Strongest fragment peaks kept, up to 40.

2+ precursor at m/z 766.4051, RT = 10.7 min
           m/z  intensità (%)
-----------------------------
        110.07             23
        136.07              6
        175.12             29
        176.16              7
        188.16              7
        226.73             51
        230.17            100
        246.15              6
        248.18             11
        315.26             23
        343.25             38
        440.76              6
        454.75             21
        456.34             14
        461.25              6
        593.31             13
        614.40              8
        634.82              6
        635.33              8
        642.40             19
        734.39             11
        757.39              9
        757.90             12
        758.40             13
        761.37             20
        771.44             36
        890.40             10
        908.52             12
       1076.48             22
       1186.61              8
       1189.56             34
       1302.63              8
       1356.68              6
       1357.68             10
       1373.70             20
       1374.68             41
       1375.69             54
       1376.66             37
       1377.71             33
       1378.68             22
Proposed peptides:
* [+229.1629]-ILGEEHYNTAR (99%)
Modifications: a TMT 6/10/11-plex tag on the N-terminus
Calculated mass: 1530.7993 Da
Share of listed intensity explained: 55%
Bond coverage: 9 of 10
Order taken from the database: G3-E4
Peak labels:
110.07 → immonium H
136.07 → immonium Y
175.12 → y1
230.17 → tag ion
246.15 → y2
315.26 → a1
343.25 → b1
454.75 → b6^2+
456.34 → b2
461.25 → y4
593.31 → b8^2+
614.40 → a4
634.82 → b9-H2O^2+
635.33 → b9-NH3^2+
642.40 → b4
761.37 → y6
771.44 → b5
890.40 → y7
1076.48 → y9
1189.56 → y10
1357.68 → b10

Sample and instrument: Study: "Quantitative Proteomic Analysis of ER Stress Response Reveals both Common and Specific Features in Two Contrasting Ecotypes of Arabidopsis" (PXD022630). Species: Arabidopsis thaliana. The peptides come from proteins digested with trypsin. Instrument: Q Exactive, HCD.